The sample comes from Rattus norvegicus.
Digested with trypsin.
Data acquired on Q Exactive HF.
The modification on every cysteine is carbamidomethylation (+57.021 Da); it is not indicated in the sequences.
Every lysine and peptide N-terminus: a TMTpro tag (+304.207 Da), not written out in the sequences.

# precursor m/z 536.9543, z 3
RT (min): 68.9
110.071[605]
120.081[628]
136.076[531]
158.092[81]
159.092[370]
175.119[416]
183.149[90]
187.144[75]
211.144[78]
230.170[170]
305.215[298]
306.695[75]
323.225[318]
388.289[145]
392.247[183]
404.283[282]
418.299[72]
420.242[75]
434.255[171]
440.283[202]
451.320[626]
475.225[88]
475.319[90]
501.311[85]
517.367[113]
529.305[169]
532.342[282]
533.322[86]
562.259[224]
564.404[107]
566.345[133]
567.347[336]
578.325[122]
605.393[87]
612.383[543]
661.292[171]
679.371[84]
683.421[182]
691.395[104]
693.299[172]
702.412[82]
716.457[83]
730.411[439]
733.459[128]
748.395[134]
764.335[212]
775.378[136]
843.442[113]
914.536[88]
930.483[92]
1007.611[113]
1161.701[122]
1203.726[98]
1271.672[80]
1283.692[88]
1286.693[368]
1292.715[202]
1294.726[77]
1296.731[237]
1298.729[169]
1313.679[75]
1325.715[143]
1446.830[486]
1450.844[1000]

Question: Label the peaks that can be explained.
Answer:
- 175.119: y1 +R
- 612.383: y5
- 306.695: y5(2+)
- 683.421: y6 +A
- 930.483: y8 +SC
- 392.247: b1 +S
- 578.325: b2 +W
- 679.371: b3 +T
- 158.092: y1-NH3
- 748.395: b4-H2O
- 159.092: W immonium
- 305.215: whole tag

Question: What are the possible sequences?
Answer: SWTSCAPLNIR
Reliability: secure, 99%